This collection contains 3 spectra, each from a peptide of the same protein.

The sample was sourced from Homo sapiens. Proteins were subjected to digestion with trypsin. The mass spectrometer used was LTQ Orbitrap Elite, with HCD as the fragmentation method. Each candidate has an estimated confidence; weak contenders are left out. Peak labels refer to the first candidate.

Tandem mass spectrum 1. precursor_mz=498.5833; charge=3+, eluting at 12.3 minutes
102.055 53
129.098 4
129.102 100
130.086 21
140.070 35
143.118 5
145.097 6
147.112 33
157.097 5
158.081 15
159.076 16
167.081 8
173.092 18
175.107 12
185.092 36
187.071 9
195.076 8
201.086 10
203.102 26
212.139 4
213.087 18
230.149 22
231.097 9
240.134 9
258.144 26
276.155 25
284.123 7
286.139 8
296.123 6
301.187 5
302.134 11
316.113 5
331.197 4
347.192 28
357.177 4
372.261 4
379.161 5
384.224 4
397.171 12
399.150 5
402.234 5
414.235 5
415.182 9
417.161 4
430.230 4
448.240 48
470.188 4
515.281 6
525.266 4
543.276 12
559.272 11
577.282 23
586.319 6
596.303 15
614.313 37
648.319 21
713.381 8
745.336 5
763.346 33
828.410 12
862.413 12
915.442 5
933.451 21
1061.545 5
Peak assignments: 102.06 is a1; 129.10 is y1-H2O; 130.09 is y1-NH3; 145.10 is int TA-CO; 147.11 is y1; 159.08 is int DA-CO; 173.09 is int TA; 187.07 is int DA; 201.09 is int AE; 203.10 is a2; 212.14 is int TK-H2O; 213.09 is b2-H2O; 230.15 is int TK; 231.10 is b2; 258.14 is y2-H2O; 276.16 is y2; 284.12 is int AET-H2O; 286.14 is int AVD; 301.19 is int TKA; 302.13 is int AET; 316.11 is int DAE; 331.20 is int TTK; 347.19 is y3; 357.18 is int AVDA; 402.23 is int TTKA; 414.24 is int KAVD; 415.18 is b4-H2O; 417.16 is int DAET; 430.23 is y4-H2O; 448.24 is y4; 543.28 is b5-H2O; 559.27 is y5-H2O; 577.28 is y5; 614.31 is b6-H2O; 648.32 is y6; 713.38 is b7-H2O; 745.34 is y7-H2O; 763.35 is y7; 828.41 is b8-H2O; 862.41 is y8; 915.44 is y9-H2O; 933.45 is y9; 1061.55 is y10
What it could be:
- ETTTKAVDAETAEK, 0.99

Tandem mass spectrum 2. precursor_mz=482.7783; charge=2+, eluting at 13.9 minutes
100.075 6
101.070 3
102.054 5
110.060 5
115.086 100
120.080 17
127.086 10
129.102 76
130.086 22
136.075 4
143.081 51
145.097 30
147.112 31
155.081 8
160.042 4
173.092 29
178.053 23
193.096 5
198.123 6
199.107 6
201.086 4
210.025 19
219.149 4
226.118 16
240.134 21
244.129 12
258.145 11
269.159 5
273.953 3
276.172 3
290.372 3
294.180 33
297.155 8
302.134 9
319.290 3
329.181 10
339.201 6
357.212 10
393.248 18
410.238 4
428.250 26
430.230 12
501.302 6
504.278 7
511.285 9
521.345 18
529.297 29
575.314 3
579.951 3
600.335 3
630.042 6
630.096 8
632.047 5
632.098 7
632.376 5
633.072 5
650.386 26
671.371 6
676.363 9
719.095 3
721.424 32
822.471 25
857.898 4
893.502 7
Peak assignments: 102.05 is imm E; 115.09 is a2; 120.08 is imm F; 129.10 is y1-H2O; 130.09 is y1-NH3; 143.08 is b2; 145.10 is int AT-CO; 147.11 is y1; 155.08 is int AT-H2O; 173.09 is int AT; 201.09 is int AE; 226.12 is b3-H2O; 240.13 is int EK-H2O; 244.13 is b3; 258.15 is int EK; 276.17 is y2-H2O; 294.18 is y2; 297.16 is b4-H2O; 302.13 is int TAE; 329.18 is int AEK; 339.20 is int EKV-H2O; 357.21 is int EKV; 393.25 is y3; 428.25 is int AEKV; 430.23 is int TAEK; 504.28 is int EKVF; 521.35 is y4; 632.38 is y5-H2O; 650.39 is y5; 671.37 is b7; 721.42 is y6; 822.47 is y7; 893.50 is y8
What it could be:
- AATAEKVFK, 0.99

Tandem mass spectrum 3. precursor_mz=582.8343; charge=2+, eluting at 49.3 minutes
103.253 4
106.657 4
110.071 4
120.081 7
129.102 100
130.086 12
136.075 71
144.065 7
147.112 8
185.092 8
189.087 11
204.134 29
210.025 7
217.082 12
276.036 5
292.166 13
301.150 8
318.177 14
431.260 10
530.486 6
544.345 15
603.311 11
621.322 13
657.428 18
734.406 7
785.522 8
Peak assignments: 129.10 is y1-H2O; 130.09 is y1-NH3; 136.08 is imm Y; 147.11 is y1; 189.09 is a2; 204.13 is y2; 217.08 is b2; 292.17 is int YK; 301.15 is y3-NH3; 318.18 is y3; 431.26 is y4; 544.35 is y5; 603.31 is b5-H2O; 621.32 is b5; 657.43 is y6; 734.41 is b6; 785.52 is y7
What it could be:
- DTYKLILNGK, 0.99

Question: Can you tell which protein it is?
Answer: Immunoglobulin G-binding protein G (spg, P06654, Streptococcus sp.).

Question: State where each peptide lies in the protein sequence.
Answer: DTYKLILNGK (227-236), AATAEKVFK (249-257), ETTTKAVDAETAEK (311-324).

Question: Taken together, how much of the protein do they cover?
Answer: They cover 7% of the protein, 33 of its 448 residues.